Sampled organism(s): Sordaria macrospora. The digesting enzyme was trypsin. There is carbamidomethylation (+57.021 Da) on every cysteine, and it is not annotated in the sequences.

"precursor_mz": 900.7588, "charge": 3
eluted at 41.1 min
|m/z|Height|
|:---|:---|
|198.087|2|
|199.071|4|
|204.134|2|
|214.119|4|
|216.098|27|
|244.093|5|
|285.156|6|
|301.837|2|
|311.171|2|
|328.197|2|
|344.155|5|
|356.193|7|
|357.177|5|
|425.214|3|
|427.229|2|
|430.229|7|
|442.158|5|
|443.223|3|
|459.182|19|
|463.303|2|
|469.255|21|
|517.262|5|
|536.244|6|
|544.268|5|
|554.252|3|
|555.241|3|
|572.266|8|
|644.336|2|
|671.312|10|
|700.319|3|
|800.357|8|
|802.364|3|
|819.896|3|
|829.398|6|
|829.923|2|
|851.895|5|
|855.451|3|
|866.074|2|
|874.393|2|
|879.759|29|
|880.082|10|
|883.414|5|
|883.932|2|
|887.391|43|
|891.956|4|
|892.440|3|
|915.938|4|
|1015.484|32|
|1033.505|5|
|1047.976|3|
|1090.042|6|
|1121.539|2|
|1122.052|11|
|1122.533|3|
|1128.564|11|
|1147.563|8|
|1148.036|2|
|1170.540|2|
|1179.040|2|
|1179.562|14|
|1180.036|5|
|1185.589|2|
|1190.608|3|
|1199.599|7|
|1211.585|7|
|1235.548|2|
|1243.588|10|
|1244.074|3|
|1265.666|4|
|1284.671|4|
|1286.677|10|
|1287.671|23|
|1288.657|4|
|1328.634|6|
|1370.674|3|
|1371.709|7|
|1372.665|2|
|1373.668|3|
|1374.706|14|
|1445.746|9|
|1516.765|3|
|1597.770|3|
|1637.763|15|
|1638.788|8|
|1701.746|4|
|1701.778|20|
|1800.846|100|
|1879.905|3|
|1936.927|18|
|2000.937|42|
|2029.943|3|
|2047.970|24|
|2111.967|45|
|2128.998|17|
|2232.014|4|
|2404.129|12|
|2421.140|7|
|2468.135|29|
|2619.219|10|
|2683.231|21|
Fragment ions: 469.255 = y3 | 671.312 = y5 | 800.357 = y6 | 887.391 = y7 | 1015.484 = y8 | 1128.564 = y9 | 1199.599 = y10 | 1328.634 = y11 | 1701.778 = y14 | 2000.937 = y17 | 2128.998 = y18 | 1121.539 = y19++ | 1179.040 = y20++ | 216.098 = b2 | 344.155 = b3 | 459.182 = b4 | 572.266 = b5 | 700.319 = b6 | 1243.588 = b11 | 2029.943 = b18 | 2232.014 = b20 | 1879.905 = y16-CH4SO | 1936.927 = y17-CH4SO | 2111.967 = y18-NH3 | 1170.540 = y20-NH3++ | 2468.135 = y21-NH3 | 198.087 = b2-H2O | 199.071 = b2-NH3 | 442.158 = b4-NH3 | 554.252 = b5-H2O | 555.241 = b5-NH3 | 544.268 = a5 | 244.093 = internal QD | 357.177 = internal QDI
Plausible peptides:
1. SQQDIQGNKPM[+15.9949]EEALKSESDFFR: confident, 99%
PTMs: oxidation on M11
Molecular formula: C114H178N32O42S
Theoretical neutral mass: 2699.2497 Da
Error: +1.8 ppm
Intensity explained: 46%
Cleavages seen: 15 of 22
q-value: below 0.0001
Source protein: dynamin GTPase (SMACR_08468, A0A8S8ZH50)
Residues: 258-280
Species: Sordaria macrospora
Neutral mass: 2699.255 Da
Stretches of unproven order: S1-Q2, G7-K9, P10-M11, S19-D20, F21-R23